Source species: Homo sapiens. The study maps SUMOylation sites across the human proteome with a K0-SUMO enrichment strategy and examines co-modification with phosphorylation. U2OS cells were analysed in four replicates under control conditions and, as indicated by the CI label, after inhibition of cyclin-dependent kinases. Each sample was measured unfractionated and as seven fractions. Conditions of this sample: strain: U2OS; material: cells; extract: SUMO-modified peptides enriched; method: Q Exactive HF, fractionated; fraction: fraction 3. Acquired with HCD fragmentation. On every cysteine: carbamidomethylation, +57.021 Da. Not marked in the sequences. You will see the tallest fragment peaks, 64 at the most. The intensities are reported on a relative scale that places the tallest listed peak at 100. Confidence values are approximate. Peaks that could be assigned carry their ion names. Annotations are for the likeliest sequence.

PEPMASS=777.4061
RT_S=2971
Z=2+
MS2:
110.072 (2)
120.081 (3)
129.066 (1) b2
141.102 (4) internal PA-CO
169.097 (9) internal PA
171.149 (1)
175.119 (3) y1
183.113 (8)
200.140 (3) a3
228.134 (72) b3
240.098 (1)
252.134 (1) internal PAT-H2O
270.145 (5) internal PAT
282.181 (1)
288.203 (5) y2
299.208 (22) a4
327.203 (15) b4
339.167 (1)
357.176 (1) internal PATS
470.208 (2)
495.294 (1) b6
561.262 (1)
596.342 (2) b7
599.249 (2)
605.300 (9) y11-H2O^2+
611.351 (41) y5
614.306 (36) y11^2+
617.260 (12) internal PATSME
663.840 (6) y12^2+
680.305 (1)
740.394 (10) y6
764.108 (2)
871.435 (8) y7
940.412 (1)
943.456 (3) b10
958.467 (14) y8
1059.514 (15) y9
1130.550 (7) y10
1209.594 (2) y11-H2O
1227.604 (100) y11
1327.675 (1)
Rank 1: AGVVPATSMEPPELR (firm)
PTMs: none; Monoisotopic mass: 1552.7919 Da; Mass error: +3.7 ppm; Explained intensity: 93%; Backbone bonds with an ion: 11 of 14; From protein: Bromodomain-containing protein 8 (BRD8, Q9H0E9); Location: 526-540; Order taken from the database: A1-G2, P11-E13